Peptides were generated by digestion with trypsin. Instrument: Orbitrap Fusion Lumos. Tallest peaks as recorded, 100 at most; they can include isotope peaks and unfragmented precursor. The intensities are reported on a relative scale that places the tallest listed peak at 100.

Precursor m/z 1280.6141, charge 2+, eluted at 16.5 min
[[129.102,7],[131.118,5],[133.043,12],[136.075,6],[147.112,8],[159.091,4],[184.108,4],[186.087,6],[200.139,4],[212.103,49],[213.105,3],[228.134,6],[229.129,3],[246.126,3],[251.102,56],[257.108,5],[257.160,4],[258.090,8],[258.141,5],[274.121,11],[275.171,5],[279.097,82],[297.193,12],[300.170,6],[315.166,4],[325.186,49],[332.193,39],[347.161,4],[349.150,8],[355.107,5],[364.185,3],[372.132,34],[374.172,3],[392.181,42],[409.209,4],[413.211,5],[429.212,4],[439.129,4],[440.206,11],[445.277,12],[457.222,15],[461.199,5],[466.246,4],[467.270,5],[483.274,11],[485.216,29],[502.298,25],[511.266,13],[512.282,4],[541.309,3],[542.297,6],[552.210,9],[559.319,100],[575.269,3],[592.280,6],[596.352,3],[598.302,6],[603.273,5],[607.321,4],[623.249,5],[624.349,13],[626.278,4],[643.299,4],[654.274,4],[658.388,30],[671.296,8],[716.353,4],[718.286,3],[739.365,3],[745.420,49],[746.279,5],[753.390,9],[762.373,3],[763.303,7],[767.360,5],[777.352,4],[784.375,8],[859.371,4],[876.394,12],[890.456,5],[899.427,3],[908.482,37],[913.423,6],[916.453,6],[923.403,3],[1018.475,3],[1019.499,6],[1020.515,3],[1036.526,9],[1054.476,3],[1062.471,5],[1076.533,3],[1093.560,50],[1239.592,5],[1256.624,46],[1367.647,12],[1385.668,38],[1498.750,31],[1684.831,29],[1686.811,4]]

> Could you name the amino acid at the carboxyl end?
That is lysine (K).

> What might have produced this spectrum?
- DYIC[Carbamidomethyl]PNIWLEYGQYSVGGIGQK (prob. 0.99)

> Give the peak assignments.
- y1+, 147.112
- y2+, 275.171
- y3+, 332.193
- y4+, 445.277
- y5+, 502.298
- y6+, 559.319
- y7+, 658.388
- y8+, 745.420
- y9+, 908.482
- y11+, 1093.560
- y12+, 1256.624
- y13+, 1385.668
- y14+, 1498.750
- y15+, 1684.831
- b2+, 279.097
- b3+, 392.181
- b4+, 552.210
- b6+, 763.303
- b7+, 876.394
- b8+, 1062.471
- y1-H2O+, 129.102
- y2-H2O+, 257.160
- y3-NH3+, 315.166
- y6-NH3+, 542.297
- y11-NH3+, 1076.533
- y12-NH3+, 1239.592
- y13-H2O+, 1367.647
- b3-H2O+, 374.172
- b6-NH3+, 746.279
- b7-NH3+, 859.371
- a2+, 251.102
- a3+, 364.185
- internal-PN-CO, 184.108
- internal-GQ, 186.087
- internal-NI-CO, 200.139
- internal-PN, 212.103
- internal-NI, 228.134
- internal-IC[Carbamidomethyl]-CO, 246.126
- internal-C[Carbamidomethyl]P, 258.090
- internal-IC[Carbamidomethyl], 274.121
- internal-IW, 300.170
- internal-PNI, 325.186
- internal-YGQ, 349.150
- internal-C[Carbamidomethyl]PN, 372.132
- internal-WLE, 429.212
- internal-IC[Carbamidomethyl]PN, 485.216
- internal-PNIW, 511.266
- internal-WLEY, 592.280
- internal-PNIWL, 624.349
- internal-PNIWLE, 753.390
- immonium C(cam), 133.043
- immonium Y, 136.075
- immonium W, 159.091
- internal-PN isotope, 213.105

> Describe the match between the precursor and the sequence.
Compared with the calculated m/z (1280.6125), the error amounts to +1.3 ppm.

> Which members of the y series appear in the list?
y1, y2, y3, y4, y5, y6, y7, y8, y9, y11, y12, y13, y14 and y15.

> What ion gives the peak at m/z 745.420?
Peak m/z 745.420 -> y8+: the last 8 residues (SVGGIGQK), charge 1+.